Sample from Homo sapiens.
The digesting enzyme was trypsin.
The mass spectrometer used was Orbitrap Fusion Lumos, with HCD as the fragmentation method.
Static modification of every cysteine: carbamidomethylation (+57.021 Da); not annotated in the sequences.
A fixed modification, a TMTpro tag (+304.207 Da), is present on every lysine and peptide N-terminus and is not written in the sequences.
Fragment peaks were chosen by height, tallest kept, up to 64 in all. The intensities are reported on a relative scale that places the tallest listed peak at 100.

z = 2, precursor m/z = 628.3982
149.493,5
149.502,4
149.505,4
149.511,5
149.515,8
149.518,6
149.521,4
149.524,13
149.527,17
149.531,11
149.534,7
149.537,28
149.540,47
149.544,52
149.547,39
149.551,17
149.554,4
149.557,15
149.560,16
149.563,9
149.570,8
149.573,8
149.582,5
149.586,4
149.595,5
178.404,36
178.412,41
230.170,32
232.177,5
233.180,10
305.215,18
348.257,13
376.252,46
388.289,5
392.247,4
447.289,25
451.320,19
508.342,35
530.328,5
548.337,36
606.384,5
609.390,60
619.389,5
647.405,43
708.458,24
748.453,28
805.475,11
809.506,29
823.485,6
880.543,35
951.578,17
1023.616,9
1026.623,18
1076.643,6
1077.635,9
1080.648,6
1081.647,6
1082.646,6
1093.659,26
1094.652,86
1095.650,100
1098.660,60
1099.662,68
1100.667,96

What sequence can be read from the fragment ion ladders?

Precursor m/z 628.3982 at 2+ works out to 1254.782 Da neutral mass.

The y series goes from the C-terminus, and its starting value is water plus a proton (19.018):
y1 451.320: +432.302 = K(+304.21)
y2 508.342: +57.022 = G
y3 609.390: +101.048 = T
y4 708.458: +99.068 = V
y5 809.506: +101.048 = T
y6 880.543: +71.037 = A
What is left from the last y ion to MH+: 375.25 = A with the terminal +304.21

Reading the b ions from the N-terminus, with a proton (1.007) as the start:
b1 376.252: +375.245 = A with the terminal +304.21
b2 447.289: +71.037 = A
b3 548.337: +101.048 = T
b4 647.405: +99.068 = V
b5 748.453: +101.048 = T
b6 805.475: +57.022 = G
Delta (MH+ - H2O - last b): 432.30 = K(+304.21)

AATVTGK is the matched peptide, and its calculated mass is 1254.779 Da.

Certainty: 0.99
Peak assignments:
* 305.215 = whole tag
* 348.257 = a1
* 376.252 = b1
* 447.289 = b2
* 451.320 = y1
* 508.342 = y2
* 530.328 = b3-18
* 548.337 = b3
* 609.390 = y3
* 619.389 = p-18(2+)
* 647.405 = b4
* 708.458 = y4
* 748.453 = b5
* 805.475 = b6
* 809.506 = y5
* 880.543 = y6